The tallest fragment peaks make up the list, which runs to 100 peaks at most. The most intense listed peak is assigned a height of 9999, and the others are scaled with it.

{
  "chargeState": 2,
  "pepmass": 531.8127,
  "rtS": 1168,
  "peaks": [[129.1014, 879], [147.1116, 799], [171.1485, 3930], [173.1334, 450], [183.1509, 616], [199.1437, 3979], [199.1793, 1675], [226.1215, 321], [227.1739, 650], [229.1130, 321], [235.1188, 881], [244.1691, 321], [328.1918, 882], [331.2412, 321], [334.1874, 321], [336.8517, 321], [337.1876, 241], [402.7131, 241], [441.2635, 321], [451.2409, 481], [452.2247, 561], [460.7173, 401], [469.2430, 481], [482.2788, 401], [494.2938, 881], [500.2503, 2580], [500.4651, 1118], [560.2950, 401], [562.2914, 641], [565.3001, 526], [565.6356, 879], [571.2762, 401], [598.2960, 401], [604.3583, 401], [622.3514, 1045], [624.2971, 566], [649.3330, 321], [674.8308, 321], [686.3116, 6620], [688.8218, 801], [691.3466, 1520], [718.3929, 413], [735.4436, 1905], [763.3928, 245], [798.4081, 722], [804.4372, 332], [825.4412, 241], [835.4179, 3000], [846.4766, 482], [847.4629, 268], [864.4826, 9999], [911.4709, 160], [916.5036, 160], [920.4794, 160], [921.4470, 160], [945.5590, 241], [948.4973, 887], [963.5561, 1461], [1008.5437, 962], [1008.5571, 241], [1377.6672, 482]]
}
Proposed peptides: {"VVELQYAIK": "99%"}
PTMs: none
Elemental formula: C50H83N11O14
Theoretical neutral mass: 1061.6121 Da
Share of listed intensity explained: 45%
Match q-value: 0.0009
Residues whose order the peaks leave open: Y6-I8
Peak assignments: 147.1116 -> y1+, 494.2938 -> y4+, 622.3514 -> y5+, 735.4436 -> y6+, 864.4826 -> y7+, 963.5561 -> y8+, 482.2788 -> y8++, 199.1437 -> b2+, 328.1918 -> b3+, 441.2635 -> b4+, 916.5036 -> b8+, 129.1014 -> y1-H2O+, 846.4766 -> y7-H2O+, 847.4629 -> y7-NH3+, 945.5590 -> y8-H2O+, 171.1485 -> a2+

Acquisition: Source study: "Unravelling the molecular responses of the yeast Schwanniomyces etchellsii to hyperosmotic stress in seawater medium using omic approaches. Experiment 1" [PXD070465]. Conditions of this sample: organism: Schwanniomyces etchellsii; strain: CECT 11406; material: yeast cells. The digesting enzyme was trypsin. Source instrument: TripleTOF 6600+.